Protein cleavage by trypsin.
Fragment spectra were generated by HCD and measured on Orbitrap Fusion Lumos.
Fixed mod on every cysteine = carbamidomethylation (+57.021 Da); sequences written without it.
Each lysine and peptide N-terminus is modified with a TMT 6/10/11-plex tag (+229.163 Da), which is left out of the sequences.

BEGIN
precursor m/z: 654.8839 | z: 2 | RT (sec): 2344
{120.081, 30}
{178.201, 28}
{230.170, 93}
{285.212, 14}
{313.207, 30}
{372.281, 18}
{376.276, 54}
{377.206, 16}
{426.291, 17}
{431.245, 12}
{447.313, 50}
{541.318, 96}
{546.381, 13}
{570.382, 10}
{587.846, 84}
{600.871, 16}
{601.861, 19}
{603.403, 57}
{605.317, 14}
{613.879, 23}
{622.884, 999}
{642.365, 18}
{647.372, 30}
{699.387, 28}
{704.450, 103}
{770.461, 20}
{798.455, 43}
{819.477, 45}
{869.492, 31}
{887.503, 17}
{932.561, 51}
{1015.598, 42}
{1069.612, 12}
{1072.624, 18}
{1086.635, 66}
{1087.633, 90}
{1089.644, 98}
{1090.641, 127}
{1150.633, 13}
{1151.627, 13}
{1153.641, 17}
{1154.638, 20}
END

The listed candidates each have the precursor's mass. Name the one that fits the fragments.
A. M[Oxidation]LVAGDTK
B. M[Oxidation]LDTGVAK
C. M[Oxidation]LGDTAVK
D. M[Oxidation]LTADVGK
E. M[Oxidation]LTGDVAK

Option: B; peptide: M[Oxidation]LDTGVAK. The b and y ion matches total 4 for A, 9 for B, 5 for C, 4 for D and 6 for E.

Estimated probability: 99%
Ions assigned: whole tag (230.170), y1 (376.276), b1 (377.206), b2-CH4SO (426.291), y2 (447.313), b3-CH4SO (541.318), y3 (546.381), y4 (603.403), b3 (605.317), prec-CH4SO²⁺ (622.884), b4-CH4SO (642.365), b5-CH4SO (699.387), y5 (704.450), b6-CH4SO (798.455), y6 (819.477), b7-CH4SO (869.492), y7 (932.561)